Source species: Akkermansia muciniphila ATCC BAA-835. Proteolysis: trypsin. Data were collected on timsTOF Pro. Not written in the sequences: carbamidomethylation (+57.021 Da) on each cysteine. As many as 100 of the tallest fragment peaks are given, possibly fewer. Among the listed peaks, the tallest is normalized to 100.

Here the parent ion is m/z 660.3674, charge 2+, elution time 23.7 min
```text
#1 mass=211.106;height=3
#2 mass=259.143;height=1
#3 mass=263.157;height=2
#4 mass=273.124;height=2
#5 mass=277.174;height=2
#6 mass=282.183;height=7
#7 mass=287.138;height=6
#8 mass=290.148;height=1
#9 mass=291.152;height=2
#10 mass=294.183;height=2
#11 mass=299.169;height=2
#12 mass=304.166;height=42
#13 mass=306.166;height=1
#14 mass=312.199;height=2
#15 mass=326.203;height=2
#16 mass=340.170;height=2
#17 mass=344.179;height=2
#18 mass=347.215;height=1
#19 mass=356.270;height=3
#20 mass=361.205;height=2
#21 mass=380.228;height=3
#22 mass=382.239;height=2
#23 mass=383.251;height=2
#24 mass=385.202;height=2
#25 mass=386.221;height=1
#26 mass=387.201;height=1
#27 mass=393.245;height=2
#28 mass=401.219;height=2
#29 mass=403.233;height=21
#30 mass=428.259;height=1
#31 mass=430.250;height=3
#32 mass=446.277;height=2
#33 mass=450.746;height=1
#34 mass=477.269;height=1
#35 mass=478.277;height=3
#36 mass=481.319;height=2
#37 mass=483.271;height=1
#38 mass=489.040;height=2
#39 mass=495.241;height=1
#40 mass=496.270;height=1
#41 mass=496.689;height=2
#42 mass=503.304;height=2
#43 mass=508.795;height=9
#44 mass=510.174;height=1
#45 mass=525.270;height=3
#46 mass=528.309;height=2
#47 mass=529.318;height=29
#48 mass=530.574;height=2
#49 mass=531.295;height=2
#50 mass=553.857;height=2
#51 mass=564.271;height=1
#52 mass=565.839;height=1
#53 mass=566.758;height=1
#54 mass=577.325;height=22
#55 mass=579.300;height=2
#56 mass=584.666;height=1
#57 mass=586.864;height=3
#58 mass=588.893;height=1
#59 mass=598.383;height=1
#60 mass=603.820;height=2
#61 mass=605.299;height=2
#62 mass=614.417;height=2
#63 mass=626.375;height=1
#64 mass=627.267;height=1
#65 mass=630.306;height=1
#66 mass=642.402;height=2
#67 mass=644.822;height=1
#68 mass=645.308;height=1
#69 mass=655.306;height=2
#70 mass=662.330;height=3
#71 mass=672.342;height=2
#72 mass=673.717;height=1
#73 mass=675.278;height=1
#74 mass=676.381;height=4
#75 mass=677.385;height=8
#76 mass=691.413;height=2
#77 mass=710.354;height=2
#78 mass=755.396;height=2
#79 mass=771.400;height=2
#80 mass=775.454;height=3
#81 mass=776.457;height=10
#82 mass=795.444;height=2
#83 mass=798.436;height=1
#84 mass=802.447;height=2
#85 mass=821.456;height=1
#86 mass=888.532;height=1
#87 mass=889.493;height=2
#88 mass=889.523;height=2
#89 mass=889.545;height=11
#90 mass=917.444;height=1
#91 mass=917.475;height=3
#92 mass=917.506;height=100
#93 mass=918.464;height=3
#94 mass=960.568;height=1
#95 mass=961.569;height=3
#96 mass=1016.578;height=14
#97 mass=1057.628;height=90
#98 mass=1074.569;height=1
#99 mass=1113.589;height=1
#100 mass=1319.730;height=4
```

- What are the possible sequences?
  IW[Trp->Kynurenin]VPELGQFVK
Conf.: 90%

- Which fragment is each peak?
  299.17 int LGQ; 304.17 b2+; 387.20 int W[Trp->Kynurenin]VP; 393.25 y3+; 403.23 b3+; 450.75 y8-NH3++; 508.80 y9++; 525.27 int PELGQ; 603.82 y10++; 691.41 y6+; 802.45 y7-H2O+; 917.51 y8+; 1016.58 y9+; 1074.57 b9+; 1319.73 precursor+

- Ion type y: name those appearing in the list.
  y3, y6, y8, y9 and y10.

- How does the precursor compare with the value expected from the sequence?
  That is an error of -6.3 ppm, since the calculated m/z is 660.3715.

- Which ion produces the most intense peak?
  For m/z 917.506, the assignment is y8+: the last 8 residues (PELGQFVK), charge 1+.